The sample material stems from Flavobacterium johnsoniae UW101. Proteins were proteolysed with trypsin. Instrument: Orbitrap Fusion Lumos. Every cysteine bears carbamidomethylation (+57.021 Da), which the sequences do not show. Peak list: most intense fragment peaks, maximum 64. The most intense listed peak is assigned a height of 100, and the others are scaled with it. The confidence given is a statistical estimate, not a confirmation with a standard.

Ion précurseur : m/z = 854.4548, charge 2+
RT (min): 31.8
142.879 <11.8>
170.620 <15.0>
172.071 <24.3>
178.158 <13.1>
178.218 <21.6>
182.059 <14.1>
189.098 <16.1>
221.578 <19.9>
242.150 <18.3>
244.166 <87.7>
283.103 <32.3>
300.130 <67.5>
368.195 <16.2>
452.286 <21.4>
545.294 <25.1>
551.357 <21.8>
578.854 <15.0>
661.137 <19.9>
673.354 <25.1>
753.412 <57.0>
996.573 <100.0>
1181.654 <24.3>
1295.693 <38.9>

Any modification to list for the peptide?
No, none to report.

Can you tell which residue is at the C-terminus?
Lysine, symbol K.

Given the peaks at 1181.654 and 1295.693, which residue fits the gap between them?
Gap: 114.039 | Match: asparagine (N) | Residue mass: 114.043

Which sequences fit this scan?
GNQLNGQPILQVSDPK, 99%

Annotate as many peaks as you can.
244.17 (y2), 545.29 (y5), 673.35 (y6), 996.57 (y9), 1181.65 (y11), 1295.69 (y12), 172.07 (b2), 300.13 (b3), 283.10 (b3-NH3), 242.15 (int(QL)), 452.29 (int(QPIL)), 551.36 (int(PILQV))

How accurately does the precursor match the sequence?
The m/z should be 854.4549 in theory, so the error is -0.1 ppm.